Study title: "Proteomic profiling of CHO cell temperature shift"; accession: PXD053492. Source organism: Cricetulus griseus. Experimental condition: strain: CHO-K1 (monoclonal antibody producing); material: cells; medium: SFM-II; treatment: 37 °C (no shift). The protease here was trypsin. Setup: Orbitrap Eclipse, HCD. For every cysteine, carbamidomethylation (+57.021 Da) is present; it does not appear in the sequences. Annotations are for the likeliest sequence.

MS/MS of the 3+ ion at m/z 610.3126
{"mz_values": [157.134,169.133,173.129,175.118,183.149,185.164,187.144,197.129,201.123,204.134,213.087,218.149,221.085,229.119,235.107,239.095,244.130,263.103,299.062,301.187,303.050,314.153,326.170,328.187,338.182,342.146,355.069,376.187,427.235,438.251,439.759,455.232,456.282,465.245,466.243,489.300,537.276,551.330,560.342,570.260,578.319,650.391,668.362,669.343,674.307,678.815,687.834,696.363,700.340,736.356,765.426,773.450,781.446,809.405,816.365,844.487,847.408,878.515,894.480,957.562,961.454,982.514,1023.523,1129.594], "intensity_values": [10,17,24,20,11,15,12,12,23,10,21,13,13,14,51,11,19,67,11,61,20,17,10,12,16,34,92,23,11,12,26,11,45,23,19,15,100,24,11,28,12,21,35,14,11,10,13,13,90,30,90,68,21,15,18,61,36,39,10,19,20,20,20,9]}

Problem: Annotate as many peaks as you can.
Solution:
  175.118 y1 +R
  338.182 y2 +Y
  466.243 y3 +Q
  537.276 y4 +A
  700.340 y5 +Y
  847.408 y6 +F
  961.454 y7 +N
  244.130 b2 +KD
  456.282 b4 +LV
  668.362 b6 +PD
  781.446 b7 +L
  982.514 b9 +SN
  1129.594 b10 +F
  678.815 y11-NH3++
  326.170 b6-NH3++
  328.187 int DLV

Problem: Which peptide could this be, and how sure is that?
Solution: KDLVPDLSNFYAQYR
Certainty: high
Also possible: none in contention

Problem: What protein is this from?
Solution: Succinate dehydrogenase [ubiquinone] iron-sulfur subunit, mitochondrial (Sdhb, A0A3L7I8S0), residues 143 to 157; it is shared, with other genes numbering 1.

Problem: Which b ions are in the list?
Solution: b2, b4, b6, b7, b9 and b10.